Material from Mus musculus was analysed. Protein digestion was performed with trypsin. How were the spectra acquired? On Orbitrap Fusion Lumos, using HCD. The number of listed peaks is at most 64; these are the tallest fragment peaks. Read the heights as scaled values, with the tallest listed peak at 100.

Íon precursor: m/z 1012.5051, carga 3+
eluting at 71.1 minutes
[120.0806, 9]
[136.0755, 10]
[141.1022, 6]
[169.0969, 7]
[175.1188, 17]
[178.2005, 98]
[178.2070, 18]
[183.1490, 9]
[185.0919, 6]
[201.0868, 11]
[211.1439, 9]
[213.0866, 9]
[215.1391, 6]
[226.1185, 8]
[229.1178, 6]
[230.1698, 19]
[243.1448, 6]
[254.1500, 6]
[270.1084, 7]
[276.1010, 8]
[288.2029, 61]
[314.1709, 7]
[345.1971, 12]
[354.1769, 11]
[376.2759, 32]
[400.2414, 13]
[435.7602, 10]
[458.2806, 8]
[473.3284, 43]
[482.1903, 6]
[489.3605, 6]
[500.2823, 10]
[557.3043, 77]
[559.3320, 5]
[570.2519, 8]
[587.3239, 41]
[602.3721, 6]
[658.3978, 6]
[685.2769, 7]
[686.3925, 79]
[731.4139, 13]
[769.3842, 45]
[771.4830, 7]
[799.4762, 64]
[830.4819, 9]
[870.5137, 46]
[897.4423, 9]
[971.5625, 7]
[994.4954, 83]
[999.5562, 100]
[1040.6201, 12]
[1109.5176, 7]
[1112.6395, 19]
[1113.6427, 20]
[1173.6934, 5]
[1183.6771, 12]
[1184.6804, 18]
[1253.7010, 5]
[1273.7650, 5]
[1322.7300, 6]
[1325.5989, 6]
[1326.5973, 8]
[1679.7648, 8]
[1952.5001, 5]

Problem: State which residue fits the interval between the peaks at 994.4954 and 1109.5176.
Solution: The difference is 115.0222, which corresponds to aspartate (D), residue mass 115.0269.

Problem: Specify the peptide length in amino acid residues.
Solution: Number of residues: 28.

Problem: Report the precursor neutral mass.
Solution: 3034.493 Da; that is (m/z − 1.00728) times 3.

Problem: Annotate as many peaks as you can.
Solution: y1+ +R at 175.1188, y2+ +L at 288.2029, y4+ +PD at 500.2823, y5+ +G at 557.3043, y7+ +PD at 769.3842, y9+ +GA at 897.4423, y10+ +P at 994.4954, y11+ +D at 1109.5176, y13+ +TD at 1325.5989, b1+ +[+229.1629]-D at 345.1971, b2+ +L at 458.2806, b3+ +E at 587.3239, b4+ +V at 686.3925, b5+ +L at 799.4762, b6+ +A at 870.5137, b7+ +E at 999.5562, b8+ +I at 1112.6395, b9+ +A at 1183.6771, a3+ at 559.3320, a4+ at 658.3978, a5+ at 771.4830, a7+ at 971.5625, internal-PA-CO at 141.1022, internal-PA at 169.0969, internal-SP at 185.0919, internal-AE at 201.0868, internal-DP at 213.0866, internal-PAG at 226.1185, internal-EV at 229.1178, internal-DPG at 270.1084, internal-LAE at 314.1709, internal-PAGQ at 354.1769, internal-PDGPD at 482.1903, internal-PAGQTD at 570.2519, tag ion at 230.1698, b8+ M+1 at 1113.6427, b9+ M+1 at 1184.6804, y13+ M+1 at 1326.5973

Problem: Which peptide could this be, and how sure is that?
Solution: {"[+229.1629]-DLEVLAEIASSPAGQTDDPGAPDGPDLR": "99%"}